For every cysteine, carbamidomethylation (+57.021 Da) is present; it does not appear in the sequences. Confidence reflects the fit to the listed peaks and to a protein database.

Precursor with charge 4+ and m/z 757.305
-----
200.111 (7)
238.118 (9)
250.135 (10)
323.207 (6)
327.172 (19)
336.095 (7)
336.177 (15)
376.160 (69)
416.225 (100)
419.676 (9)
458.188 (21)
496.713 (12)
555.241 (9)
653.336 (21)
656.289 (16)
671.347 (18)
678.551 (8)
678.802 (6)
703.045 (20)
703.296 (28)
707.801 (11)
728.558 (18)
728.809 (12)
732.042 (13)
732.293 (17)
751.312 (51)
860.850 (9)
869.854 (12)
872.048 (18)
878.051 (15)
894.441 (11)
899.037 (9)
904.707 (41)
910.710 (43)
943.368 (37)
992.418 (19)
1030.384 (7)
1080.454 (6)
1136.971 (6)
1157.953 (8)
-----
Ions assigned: 416.225 y4; 751.312 y7 +PGT(+79.97); 376.160 y7^2+; 419.676 y8^2+ +S; 992.418 y10 +PG; 496.713 y10^2+; 943.368 y27^3+; 732.042 y28^4+ +P; 656.289 b7; 250.135 y5-H3PO4^2+; 653.336 y7-H3PO4; 327.172 y7-H3PO4^2+; 894.441 y10-H3PO4; 1136.971 y22-H3PO4^2+; 728.809 b14-NH3^2+; 323.207 int. PPK; 336.095 int. PGT(+79.97); 458.188 int. PSSGE; 555.241 int. PPSSGE; 732.293 y28^4+ 13C
Leading candidate: TPPSSGEPPKS(+79.97)GDRSGYSS(+79.97)PGSPGT(+79.97)PGSR
Match confidence: very low, 30%
Also possible: TPPSSGEPPKSGDRSGYS(+79.97)S(+79.97)PGSPGT(+79.97)PGSR (very low, 30%); TPPSSGEPPKS(+79.97)GDRSGYS(+79.97)SPGSPGT(+79.97)PGSR (very low, 10%); TPPSSGEPPKSGDRS(+79.97)GYS(+79.97)SPGSPGT(+79.97)PGSR (very low, 5%)
Localization is not certain.
Precursor neutral mass: 3025.191 Da

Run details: The sample material stems from Homo sapiens. Sample details: material: recombinant tau protein; treatment: GSK3β in vitro phosphorylation; tau isoform: 2N4R. Protease: trypsin. Instrument: Orbitrap Exploris 480, HCD.